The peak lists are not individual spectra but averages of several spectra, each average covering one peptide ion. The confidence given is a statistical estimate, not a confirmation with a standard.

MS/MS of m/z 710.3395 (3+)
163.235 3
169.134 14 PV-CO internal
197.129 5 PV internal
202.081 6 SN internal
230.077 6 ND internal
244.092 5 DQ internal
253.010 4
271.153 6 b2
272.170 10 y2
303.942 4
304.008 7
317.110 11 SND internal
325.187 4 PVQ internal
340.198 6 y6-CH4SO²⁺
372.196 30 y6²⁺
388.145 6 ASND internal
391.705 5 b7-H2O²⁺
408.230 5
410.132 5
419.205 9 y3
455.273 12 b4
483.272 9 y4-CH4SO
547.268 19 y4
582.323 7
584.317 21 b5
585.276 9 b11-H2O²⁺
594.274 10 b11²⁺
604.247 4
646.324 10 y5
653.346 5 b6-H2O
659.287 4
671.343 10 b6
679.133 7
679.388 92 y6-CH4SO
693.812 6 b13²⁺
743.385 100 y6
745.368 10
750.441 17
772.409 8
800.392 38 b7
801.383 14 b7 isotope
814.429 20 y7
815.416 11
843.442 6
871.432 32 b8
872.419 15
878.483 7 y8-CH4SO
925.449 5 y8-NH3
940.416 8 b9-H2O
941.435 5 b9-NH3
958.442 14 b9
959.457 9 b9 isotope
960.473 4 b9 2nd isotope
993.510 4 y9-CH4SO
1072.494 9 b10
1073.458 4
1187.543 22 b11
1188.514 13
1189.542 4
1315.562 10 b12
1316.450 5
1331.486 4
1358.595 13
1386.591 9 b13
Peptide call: NRLAESEASNDQAPVQM[+15.9949]PR
Posterior probability: 0.99
Molecular formula: C85H141N29O33S
Calculated mass: 2127.9967 Da
Share of listed intensity explained: 80%
Protein's organism: Escherichia coli

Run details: The sample under study is from Escherichia coli. Precursor fragmentation: HCD.